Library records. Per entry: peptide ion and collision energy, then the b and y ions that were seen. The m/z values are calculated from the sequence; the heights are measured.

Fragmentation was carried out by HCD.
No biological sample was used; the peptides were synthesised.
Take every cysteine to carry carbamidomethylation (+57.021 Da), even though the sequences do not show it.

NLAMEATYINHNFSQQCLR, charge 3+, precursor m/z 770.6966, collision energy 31
175.119 (Intensität 51.12) = y1+
228.134 (Intensität 100.00) = b2+
288.203 (Intensität 11.16) = y2+
299.171 (Intensität 71.97) = b3+
448.234 (Intensität 14.22) = y3+
526.751 (Intensität 8.21) = y8++
595.280 (Intensität 16.25) = y9++
652.302 (Intensität 18.52) = y10++
686.819 (Intensität 2.84) = b12++
704.351 (Intensität 4.70) = y5+
708.844 (Intensität 13.73) = y11++
790.375 (Intensität 2.28) = y12++
791.383 (Intensität 29.15) = y6+
840.899 (Intensität 5.38) = y13++
867.899 (Intensität 10.93) = b15++
876.418 (Intensität 56.40) = y14++
894.403 (Intensität 2.66) = b8+
931.928 (Intensität 2.27) = b16++
938.451 (Intensität 14.71) = y7+
940.939 (Intensität 19.23) = y15++
1006.459 (Intensität 30.66) = y16++
1007.487 (Intensität 12.78) = b9+
1041.978 (Intensität 51.32) = y17++
1052.494 (Intensität 12.41) = y8+
1189.553 (Intensität 28.93) = y9+
1303.596 (Intensität 34.86) = y10+
1416.680 (Intensität 22.67) = y11+

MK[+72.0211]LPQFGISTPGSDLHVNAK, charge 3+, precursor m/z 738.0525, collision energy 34
147.113 (Intensität 100.00) = y1+
216.134 (Intensität 4.99) = y4++
218.150 (Intensität 6.70) = y2+
332.164 (Intensität 58.30) = b2+
332.193 (Intensität 7.14) = y3+
431.261 (Intensität 11.87) = y4+
445.248 (Intensität 29.32) = b3+
494.270 (Intensität 5.99) = b8++
519.272 (Intensität 27.34) = y10++
568.320 (Intensität 9.24) = y5+
569.796 (Intensität 6.93) = y11++
670.359 (Intensität 14.04) = b5+
681.404 (Intensität 11.10) = y6+
874.449 (Intensität 23.71) = b7+
884.455 (Intensität 6.30) = y17++
891.448 (Intensität 9.12) = b16++
940.485 (Intensität 13.32) = y9+
1037.537 (Intensität 74.12) = y10+
1138.585 (Intensität 11.90) = y11+
1225.617 (Intensität 16.92) = y12+
1395.723 (Intensität 7.70) = y14+

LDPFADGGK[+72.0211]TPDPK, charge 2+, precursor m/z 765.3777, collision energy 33
147.113 (Intensität 45.07) = y1+
229.118 (Intensität 13.93) = b2+
244.166 (Intensität 100.00) = y2+
326.171 (Intensität 6.43) = b3+
456.245 (Intensität 19.27) = y4+
529.262 (Intensität 2.68) = y10++
544.277 (Intensität 3.84) = b5+
557.293 (Intensität 8.73) = y5+
651.322 (Intensität 16.66) = y12++
814.430 (Intensität 4.62) = y7+
871.452 (Intensität 19.52) = y8+
986.479 (Intensität 32.74) = y9+
1057.516 (Intensität 35.16) = y10+
1074.510 (Intensität 19.15) = b10+
1171.563 (Intensität 3.75) = b11+
1204.584 (Intensität 14.12) = y11+
1383.643 (Intensität 11.29) = b13+

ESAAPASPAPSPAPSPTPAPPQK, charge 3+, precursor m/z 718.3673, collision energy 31
138.089 (Intensität 1.60) = y2++
147.113 (Intensität 19.80) = y1+
217.082 (Intensität 11.07) = b2+
235.142 (Intensität 8.85) = y4++
275.171 (Intensität 2.57) = y2+
288.119 (Intensität 41.63) = b3+
319.187 (Intensität 42.75) = y6++
359.156 (Intensität 36.50) = b4+
369.711 (Intensität 0.77) = y7++
372.224 (Intensität 20.42) = y3+
418.237 (Intensität 56.74) = y8++
469.277 (Intensität 100.00) = y4+
510.280 (Intensität 76.71) = y10++
527.246 (Intensität 5.01) = b6+
540.314 (Intensität 3.65) = y5+
545.798 (Intensität 2.84) = y11++
594.325 (Intensität 25.88) = y12++
614.278 (Intensität 10.61) = b7+
637.367 (Intensität 66.80) = y6+
637.841 (Intensität 6.44) = y13++
686.367 (Intensität 12.60) = y14++
711.331 (Intensität 7.86) = b8+
721.886 (Intensität 5.87) = y15++
738.414 (Intensität 8.04) = y7+
770.412 (Intensität 17.92) = y16++
782.368 (Intensität 20.70) = b9+
813.928 (Intensität 10.77) = y17++
835.467 (Intensität 51.27) = y8+
879.421 (Intensität 1.13) = b10+
897.973 (Intensität 6.36) = y19++
922.499 (Intensität 30.93) = y9+
933.491 (Intensität 7.63) = y20++
966.453 (Intensität 21.80) = b11+
1019.552 (Intensität 99.95) = y10+
1090.589 (Intensität 13.35) = y11+
1134.543 (Intensität 13.77) = b13+
1187.642 (Intensität 29.91) = y12+
1274.674 (Intensität 5.99) = y13+
1371.727 (Intensität 13.64) = y14+

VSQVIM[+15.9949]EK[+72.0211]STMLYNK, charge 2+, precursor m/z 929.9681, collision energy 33
147.113 (Intensität 100.00) = y1+
261.156 (Intensität 80.66) = y2+
315.166 (Intensität 97.56) = b3+
414.235 (Intensität 72.90) = b4+
424.219 (Intensität 73.93) = y3+
856.423 (Intensität 36.30) = y7+
1056.539 (Intensität 79.64) = y8+
1185.582 (Intensität 89.75) = y9+
1332.617 (Intensität 69.73) = y10+
1445.701 (Intensität 50.88) = y11+

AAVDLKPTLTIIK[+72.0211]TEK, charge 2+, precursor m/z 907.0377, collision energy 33
143.081 (Intensität 11.21) = b2+
147.113 (Intensität 9.81) = y1+
242.150 (Intensität 10.44) = b3+
276.155 (Intensität 4.70) = y2+
357.177 (Intensität 46.63) = b4+
377.203 (Intensität 8.62) = y3+
470.261 (Intensität 11.46) = b5+
577.319 (Intensität 14.64) = y4+
672.411 (Intensität 8.43) = y11++
690.403 (Intensität 10.38) = y5+
803.487 (Intensität 2.79) = y6+
904.535 (Intensität 5.34) = y7+
1010.588 (Intensität 3.03) = b10+
1118.667 (Intensität 3.55) = y9+
1123.672 (Intensität 4.15) = b11+
1215.719 (Intensität 100.00) = y10+
1236.756 (Intensität 3.85) = b12+
1343.814 (Intensität 14.05) = y11+
1456.899 (Intensität 3.18) = y12+
1571.925 (Intensität 2.74) = y13+

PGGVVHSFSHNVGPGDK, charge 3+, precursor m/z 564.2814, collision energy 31
147.113 (Intensität 38.82) = y1+
155.081 (Intensität 39.72) = b2+
212.103 (Intensität 35.94) = b3+
274.153 (Intensität 22.91) = b6++
311.171 (Intensität 50.63) = b4+
317.669 (Intensität 13.54) = b7++
319.161 (Intensität 12.92) = y3+
391.203 (Intensität 4.45) = b8++
410.240 (Intensität 31.15) = b5+
412.206 (Intensität 17.50) = y8++
416.214 (Intensität 42.19) = y4+
455.723 (Intensität 4.16) = y9++
473.235 (Intensität 58.54) = y5+
503.249 (Intensität 20.73) = b10++
529.257 (Intensität 4.35) = y10++
547.299 (Intensität 100.00) = b6+
560.270 (Intensität 55.76) = b11++
572.304 (Intensität 32.67) = y6+
572.773 (Intensität 34.91) = y11++
609.804 (Intensität 8.09) = b12++
634.331 (Intensität 5.04) = b7+
638.315 (Intensität 1.18) = b13++
641.302 (Intensität 50.39) = y12++
686.347 (Intensität 33.40) = y7+
690.836 (Intensität 13.20) = y13++
715.352 (Intensität 4.16) = b15++
768.881 (Intensität 20.13) = y15++
781.399 (Intensität 4.93) = b8+
797.392 (Intensität 85.01) = y16++
823.406 (Intensität 15.83) = y8+
868.431 (Intensität 14.04) = b9+
910.438 (Intensität 12.76) = y9+
1057.506 (Intensität 13.15) = y10+
1144.538 (Intensität 38.45) = y11+
1281.597 (Intensität 9.59) = y12+